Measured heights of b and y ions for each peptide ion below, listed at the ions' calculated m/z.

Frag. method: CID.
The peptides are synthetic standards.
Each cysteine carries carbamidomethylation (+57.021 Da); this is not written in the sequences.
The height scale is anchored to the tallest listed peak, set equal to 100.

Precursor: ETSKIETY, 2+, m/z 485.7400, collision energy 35
283.129,"100" y2;
182.081,"76" y1;
525.255,"26" y4;
412.171,"18" y3;
740.383,"15" y6;
789.399,"12" b7;
395.203,"9" b7(2+);
421.219,"6" y7(2+);
653.350,"6" y5;
688.351,"6" b6;
231.098,"3" b2

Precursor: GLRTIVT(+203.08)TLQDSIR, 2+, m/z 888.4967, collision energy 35
1401.758,"100" b11;
375.235,"64" y3;
1449.780,"20" y11;
640.414,"14" b6;
1348.732,"11" y10;
731.405,"10" y6;
859.986,"9" y13(2+);
803.444,"8" y12(2+);
327.214,"7" b3;
1136.579,"7" y8;
1601.875,"6" b13;
832.452,"5" y7;
1235.648,"5" y9;
1286.731,"5" b10;
428.262,"4" b4;
490.262,"4" y4;
541.346,"4" b5;
618.321,"3" y5;
643.869,"3" b10(2+);
1488.790,"3" b12;
288.203,"2" y2;
416.730,"2" y7(2+);
725.393,"2" y11(2+);
744.899,"2" b12(2+);
801.441,"2" b13(2+);
1045.589,"2" b8;
472.774,"1" b7(2+);
944.541,"1" b7;
1158.673,"1" b9

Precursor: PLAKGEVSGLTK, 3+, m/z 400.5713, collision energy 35
495.285,"100" y10(2+);
551.827,"84" y11(2+);
505.298,"43" y5;
391.724,"41" b8(2+);
459.766,"24" y9(2+);
790.430,"23" y8;
418.266,"18" y4;
348.208,"17" b7(2+);
604.366,"16" y6;
211.144,"15" b2;
298.674,"9" b6(2+);
476.777,"9" b10(2+);
147.113,"8" y1;
282.181,"7" b3;
248.160,"6" y2;
527.301,"6" b11(2+);
420.235,"5" b9(2+);
596.340,"5" b6;
253.153,"4" y5(2+);
361.245,"4" y3;
410.276,"4" b4;
695.409,"4" b7;
302.687,"3" y6(2+);
367.208,"3" y7(2+);
467.298,"3" b5;
839.462,"3" b9;
952.546,"3" b10;
234.152,"2" b5(2+);
733.409,"2" y7;
782.441,"1" b8;
918.525,"1" y9

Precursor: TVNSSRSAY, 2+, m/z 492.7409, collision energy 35
784.358,"100" y7;
201.123,"29" b2;
803.401,"22" b8;
392.683,"17" y7(2+);
670.315,"13" y6;
182.081,"11" y1;
402.198,"10" b4;
583.283,"8" y5;
315.166,"5" b3;
732.363,"4" b7;
253.118,"3" y2;
645.331,"3" b6;
340.150,"1" y3;
442.217,"1" y8(2+)

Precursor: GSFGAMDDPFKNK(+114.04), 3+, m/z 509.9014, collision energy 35
692.322,"100" y11(2+);
618.788,"87" y10(2+);
374.211,"66" y5(2+);
554.758,"34" y8(2+);
590.277,"30" y9(2+);
431.725,"14" y6(2+);
489.238,"12" y7(2+);
503.294,"8" y3;
261.156,"6" y1;
420.188,"6" b5;
634.274,"6" b12(2+);
747.415,"6" y5;
781.282,"6" b8;
650.362,"5" y4;
735.838,"5" y12(2+);
349.151,"3" b4;
551.228,"2" b6

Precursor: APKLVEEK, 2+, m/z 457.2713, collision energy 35
373.226,"100" y6(2+);
421.753,"92" y7(2+);
617.350,"45" y5;
638.387,"38" b6;
745.445,"28" y6;
767.430,"25" b7;
276.155,"24" y2;
504.266,"18" y4;
410.276,"16" b4;
384.219,"14" b7(2+);
405.198,"14" y3;
509.345,"13" b5;
147.113,"11" y1;
169.097,"10" b2;
297.192,"10" b3;
842.498,"5" y7;
319.697,"4" b6(2+);
309.179,"3" y5(2+);
252.637,"2" y4(2+)

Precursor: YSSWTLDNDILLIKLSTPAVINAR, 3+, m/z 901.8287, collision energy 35
1090.636,"100" y20(2+);
983.570,"71" y18(2+);
1040.112,"65" y19(2+);
1041.605,"47" y10;
740.441,"36" y7;
1227.192,"29" y22(2+);
585.354,"25" y11(2+);
841.489,"23" y8;
1183.676,"22" y21(2+);
926.057,"21" y17(2+);
928.521,"18" y9;
754.980,"14" y14(2+);
811.522,"10" y15(2+);
641.896,"8" y12(2+);
698.438,"8" y13(2+);
853.373,"8" b7;
1082.443,"8" b9;
1169.700,"8" y11;
1195.527,"8" b10;
1270.708,"7" y23(2+);
888.483,"6" b15(2+);
738.346,"5" b6;
831.940,"5" b14(2+);
982.522,"5" b17(2+);
370.724,"4" y7(2+);
643.389,"4" y6;
1229.665,"4" b22(2+);
1534.779,"4" b13;
473.283,"3" y4;
524.214,"3" b4;
625.262,"3" b5;
931.999,"3" b16(2+);
967.416,"3" b8;
1066.567,"3" b19(2+);
1116.102,"3" b20(2+);
1282.784,"3" y12;
572.352,"2" y5;
1031.049,"2" b18(2+);
1172.644,"2" b21(2+);
1265.184,"2" b23(2+);
1308.611,"2" b11;
421.248,"1" y8(2+);
521.306,"1" y10(2+);
1395.868,"1" y13

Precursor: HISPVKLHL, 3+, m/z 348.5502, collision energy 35
456.774,"100" b8(2+);
251.150,"50" b2;
510.340,"40" y4;
662.398,"33" b6;
305.208,"31" y5(2+);
338.182,"25" b3;
382.245,"20" y3;
132.102,"17" y1;
435.235,"16" b4;
397.250,"14" y7(2+);
453.792,"14" y8(2+);
534.303,"13" b5;
353.734,"10" y6(2+);
269.161,"8" y2;
255.674,"6" y4(2+);
218.121,"5" b4(2+);
388.245,"3" b7(2+);
609.408,"3" y5;
706.461,"3" y6;
775.482,"2" b7;
331.703,"1" b6(2+)

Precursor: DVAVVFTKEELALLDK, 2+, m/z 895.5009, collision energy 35
1306.725,"100" y11;
1405.794,"59" y12;
1159.657,"52" y10;
930.514,"44" y8;
788.453,"43" y14(2+);
1058.609,"34" y9;
837.987,"32" y15(2+);
385.208,"30" b4;
703.401,"26" y12(2+);
672.429,"20" y6;
286.140,"19" b3;
801.472,"17" y7;
1415.778,"16" b13;
488.308,"15" y4;
559.345,"15" y5;
1118.573,"15" b10;
1302.694,"15" b12;
484.277,"14" b5;
1643.889,"14" b15;
653.866,"13" y11(2+);
752.935,"13" y13(2+);
375.224,"12" y3;
860.488,"11" b8;
1528.862,"11" b14;
651.851,"10" b12(2+);
1231.657,"10" b11;
732.393,"9" b7;
989.530,"9" b9;
616.332,"8" b11(2+);
631.345,"8" b6;
1504.862,"5" y13;
262.140,"4" y2;
822.448,"4" b15(2+);
529.808,"3" y9(2+);
708.393,"3" b13(2+);
764.935,"3" b14(2+);
580.332,"2" y10(2+);
1575.899,"2" y14;
495.269,"1" b9(2+)

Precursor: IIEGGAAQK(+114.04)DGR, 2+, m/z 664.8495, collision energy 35
551.765,"100" y10(2+);
973.481,"60" y9;
788.401,"55" y6;
1102.524,"51" y10;
608.307,"40" y11(2+);
717.364,"39" y5;
589.305,"36" y4;
1097.559,"25" b10;
232.140,"23" y2;
916.460,"20" y8;
347.167,"17" y3;
487.244,"16" y9(2+);
859.438,"15" y7;
227.175,"13" b2;
612.335,"12" b7;
541.298,"11" b6;
982.532,"10" b9;
740.394,"9" b8;
356.218,"8" b3;
458.733,"7" y8(2+);
394.704,"4" y6(2+);
430.223,"3" y7(2+);
577.794,"3" b11(2+);
413.239,"2" b4;
470.261,"2" b5;
1154.580,"2" b11

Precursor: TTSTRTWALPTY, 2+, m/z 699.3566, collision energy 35
1018.532,"100" b9;
380.182,"62" y3;
608.820,"19" b11(2+);
905.448,"16" b8;
493.266,"13" y4;
834.410,"6" b7;
283.129,"5" y2;
558.296,"4" b10(2+);
547.283,"2" b5;
564.303,"2" y5;
648.331,"2" b6;
1195.611,"1" y10

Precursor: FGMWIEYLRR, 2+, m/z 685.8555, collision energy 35
607.367,"100" y4;
1196.592,"72" b9;
522.217,"30" b4;
583.811,"23" y8(2+);
518.290,"20" y7(2+);
736.410,"20" y5;
598.800,"19" b9(2+);
635.301,"19" b5;
849.494,"19" y6;
612.321,"16" y9(2+);
764.344,"16" b6;
336.138,"11" b3;
425.251,"6" y6(2+);
444.304,"6" y3;
927.407,"5" b7;
1035.573,"5" y7;
1223.635,"5" y9;
205.097,"3" b2;
331.220,"3" y2;
1040.491,"3" b8

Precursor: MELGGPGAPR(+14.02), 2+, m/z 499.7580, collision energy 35
738.426,"100" y8;
625.342,"78" y7;
261.090,"57" b2;
511.299,"52" y5;
369.716,"40" y8(2+);
286.187,"38" y2;
374.174,"33" b3;
568.320,"32" y6;
713.329,"27" b8;
488.217,"21" b5;
431.196,"12" b4;
284.664,"6" y6(2+);
357.224,"6" y3;
189.135,"5" y1;
434.238,"5" y9(2+);
867.468,"5" y9;
414.246,"4" y4;
810.381,"4" b9;
256.153,"3" y5(2+);
642.292,"3" b7

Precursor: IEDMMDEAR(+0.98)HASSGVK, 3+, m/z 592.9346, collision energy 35
767.835,"100" y14(2+);
832.356,"19" y15(2+);
243.134,"11" b2;
644.801,"10" y12(2+);
579.281,"8" y11(2+);
710.321,"8" y13(2+);
685.363,"6" y7;
358.161,"4" b3;
521.767,"3" y10(2+);
343.185,"2" y7(2+);
457.246,"1" y9(2+);
489.201,"1" b4;
620.242,"1" b5;
735.269,"1" b6;
737.800,"1" b13(2+);
815.845,"1" b15(2+)